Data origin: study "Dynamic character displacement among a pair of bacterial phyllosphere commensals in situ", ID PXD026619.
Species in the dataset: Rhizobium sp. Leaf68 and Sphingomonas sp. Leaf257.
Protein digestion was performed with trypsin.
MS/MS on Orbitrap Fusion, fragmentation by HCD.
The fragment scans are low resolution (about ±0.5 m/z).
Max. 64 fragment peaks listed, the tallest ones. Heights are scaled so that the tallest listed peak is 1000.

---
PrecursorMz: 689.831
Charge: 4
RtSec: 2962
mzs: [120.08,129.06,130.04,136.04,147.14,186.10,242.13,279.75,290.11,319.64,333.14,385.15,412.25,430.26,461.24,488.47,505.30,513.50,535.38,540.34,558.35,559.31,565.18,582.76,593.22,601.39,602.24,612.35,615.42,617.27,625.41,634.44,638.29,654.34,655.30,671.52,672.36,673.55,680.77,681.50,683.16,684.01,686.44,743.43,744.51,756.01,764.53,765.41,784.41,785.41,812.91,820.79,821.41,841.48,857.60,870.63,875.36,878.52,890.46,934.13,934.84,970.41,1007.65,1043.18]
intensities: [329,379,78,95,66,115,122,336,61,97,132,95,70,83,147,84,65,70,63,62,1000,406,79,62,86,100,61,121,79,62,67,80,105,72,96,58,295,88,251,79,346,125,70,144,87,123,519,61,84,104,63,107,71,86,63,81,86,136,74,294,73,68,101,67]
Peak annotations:
147.14 → y1
333.14 → y3
461.24 → y5
558.35 → y6
279.75 → y6²⁺
672.36 → y7
743.43 → y8
890.46 → y9
683.16 → y13²⁺
764.53 → y14²⁺
820.79 → y15²⁺
878.52 → y16²⁺
242.13 → b2
612.35 → b6
784.41 → b8
841.48 → b9
615.42 → b12²⁺
934.13 → b17²⁺
1007.65 → b18²⁺
1043.18 → b19²⁺
129.06 → y1-H2O
540.34 → y6-H2O
655.30 → y7-NH3 or a7
120.08 → imm(F)
136.04 → imm(Y)
559.31 → y6 M+1
673.55 → y7 M+1
744.51 → y8 M+1
Call: LKGPSEATGC(cam)DIYGKC(cam)EFANPGASVK (0.99)
Modified residues: carbamidomethylation on C10 and carbamidomethylation on C16
Calculated monoisotopic mass: 2755.2946 Da
Matched intensity: 66%
Backbone bonds with an ion: 15 of 25
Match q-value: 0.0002
Measured neutral mass: 2755.295 Da
Residues whose order the peaks leave open: L1-K2, G3-E6, A7-T8, G14-E17, G22-A23, S24-V25